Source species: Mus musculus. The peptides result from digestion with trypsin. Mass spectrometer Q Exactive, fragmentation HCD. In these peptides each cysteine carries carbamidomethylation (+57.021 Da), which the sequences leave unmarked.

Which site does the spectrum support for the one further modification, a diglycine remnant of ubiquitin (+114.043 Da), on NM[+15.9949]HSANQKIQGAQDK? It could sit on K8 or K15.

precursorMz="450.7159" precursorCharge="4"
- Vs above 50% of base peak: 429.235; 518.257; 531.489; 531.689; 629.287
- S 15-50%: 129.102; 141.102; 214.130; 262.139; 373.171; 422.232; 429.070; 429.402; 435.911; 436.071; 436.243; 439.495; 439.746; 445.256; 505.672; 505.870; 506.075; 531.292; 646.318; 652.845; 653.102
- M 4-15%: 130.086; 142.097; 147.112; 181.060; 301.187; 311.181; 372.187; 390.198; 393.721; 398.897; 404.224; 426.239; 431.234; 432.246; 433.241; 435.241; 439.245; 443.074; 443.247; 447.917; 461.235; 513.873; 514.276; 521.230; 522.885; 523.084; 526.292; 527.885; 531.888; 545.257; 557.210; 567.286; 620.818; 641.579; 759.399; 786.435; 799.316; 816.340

The site turns out to be K8: NM[+15.9949]HSANQK[+114.0429]IQGAQDK. There is a fit between y2 at 262.139, y5 at 518.257 and y6 at 646.318 and K8, and none between y2 at 262.139, y5 at 518.257 and y6 at 646.318 and K15.

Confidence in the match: firm
Explained peaks: 518.257 is y5, 629.287 is y6-17, 129.102 is y1-18, 646.318 is y6, 262.139 is y2, 373.171 is y3-17, 759.399 is y7, 372.187 is y3-18, 147.112 is y1, 557.210 is b5, 799.316 is b7, 521.230 is b8^2+, 130.086 is y1-17, 390.198 is y3, 461.235 is y4